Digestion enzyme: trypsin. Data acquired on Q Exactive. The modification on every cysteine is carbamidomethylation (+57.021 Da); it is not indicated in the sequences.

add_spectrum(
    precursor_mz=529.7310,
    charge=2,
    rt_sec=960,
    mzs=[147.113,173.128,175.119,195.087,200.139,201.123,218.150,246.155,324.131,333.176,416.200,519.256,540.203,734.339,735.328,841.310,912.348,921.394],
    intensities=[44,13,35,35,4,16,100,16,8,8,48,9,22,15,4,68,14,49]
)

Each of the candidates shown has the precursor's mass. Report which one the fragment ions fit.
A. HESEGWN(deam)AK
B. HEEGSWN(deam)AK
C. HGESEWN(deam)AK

Answer: C
Ion types: b and y; matched: 8 for A, 8 for B and 11 for C.

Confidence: 99%
What each peak is: [(147.113, "y1"), (195.087, "b2"), (200.139, "y2-H2O"), (201.123, "y2-NH3"), (218.150, "y2"), (324.131, "b3"), (333.176, "y3"), (519.256, "y4"), (540.203, "b5"), (735.328, "y6"), (841.310, "b7"), (912.348, "b8"), (921.394, "y8")]